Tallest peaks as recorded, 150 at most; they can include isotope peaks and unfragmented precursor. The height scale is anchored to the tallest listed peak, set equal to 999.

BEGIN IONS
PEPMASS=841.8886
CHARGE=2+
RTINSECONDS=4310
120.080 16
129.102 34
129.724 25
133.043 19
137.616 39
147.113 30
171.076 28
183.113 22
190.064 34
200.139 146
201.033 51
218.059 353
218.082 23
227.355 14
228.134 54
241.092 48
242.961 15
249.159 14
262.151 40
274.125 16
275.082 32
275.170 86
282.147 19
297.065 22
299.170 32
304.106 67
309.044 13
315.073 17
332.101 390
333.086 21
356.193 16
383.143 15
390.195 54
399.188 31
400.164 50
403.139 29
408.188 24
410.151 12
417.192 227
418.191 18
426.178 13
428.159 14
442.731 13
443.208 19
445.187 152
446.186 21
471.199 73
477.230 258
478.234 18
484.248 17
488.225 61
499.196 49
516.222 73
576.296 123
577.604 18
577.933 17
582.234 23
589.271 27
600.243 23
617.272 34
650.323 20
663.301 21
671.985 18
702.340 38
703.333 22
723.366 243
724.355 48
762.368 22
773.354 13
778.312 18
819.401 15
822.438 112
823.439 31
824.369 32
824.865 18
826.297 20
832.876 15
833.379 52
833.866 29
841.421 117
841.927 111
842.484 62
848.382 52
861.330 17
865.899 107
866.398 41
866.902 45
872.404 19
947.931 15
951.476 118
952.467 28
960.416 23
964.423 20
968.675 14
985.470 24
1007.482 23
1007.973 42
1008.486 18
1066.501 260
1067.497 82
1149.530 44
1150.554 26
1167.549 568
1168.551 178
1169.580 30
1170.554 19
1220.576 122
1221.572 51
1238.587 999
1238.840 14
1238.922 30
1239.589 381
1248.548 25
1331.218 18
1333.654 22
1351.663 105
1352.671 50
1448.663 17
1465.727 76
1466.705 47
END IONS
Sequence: GC[Carbamidomethyl]NIATDEVFVSDGAK (confidence 99%)
Molecular formula: C70H111N19O27S; Calculated monoisotopic mass: 1681.7618 Da; Protein: LL-diaminopimelate aminotransferase (JAZ07_00125, A0A9E4K995); Residues: 78-93; Observed mass: 1681.763 Da; Order taken from the database: G1-C2, G14-A15
Labelled peaks: 147.113 y1; 275.170 y3; 390.195 y4; 477.230 y5; 576.296 y6; 723.366 y7; 822.438 y8; 951.476 y9; 1066.501 y10; 1167.549 y11; 1238.587 y12; 1351.663 y13; 1465.727 y14; 218.059 b2; 332.101 b3; 445.187 b4; 516.222 b5; 617.272 b6; 861.330 b8; 960.416 b9; 129.102 y1-18; 200.139 y2-18; 1149.530 y11-18; 1220.576 y12-18; 1333.654 y13-18; 724.355 y14-18^2+; 315.073 b3-17; 428.159 b4-17; 499.196 b5-17; 600.243 b6-17; 190.064 a2; 304.106 a3; 417.192 a4; 488.225 a5; 589.271 a6; 832.876 p-18^2+; 833.379 p-17^2+; 228.134 internal NI; 275.082 internal C[Carbamidomethyl]N; 299.170 internal NIA; 120.080 immonium F; 133.043 immonium C(cam); 418.191 a4 13C; 446.186 b4 13C; 478.234 y5 13C; 823.439 y8 13C; 1067.497 y10 13C; 1168.551 y11 13C; 1221.572 y12-18 13C; 1239.589 y12 13C; 1352.671 y13 13C

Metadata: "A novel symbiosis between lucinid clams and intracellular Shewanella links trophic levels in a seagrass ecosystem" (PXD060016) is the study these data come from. Sample details: organism: Loripes orbiculatus with symbionts (Candidatus Thiodiazotropha taylori, Shewanella sp.); material: gill tissue; setting: intertidal seagrass sediment. The proteins were cleaved with trypsin. Spectra from Q Exactive HF, fragmentation method HCD.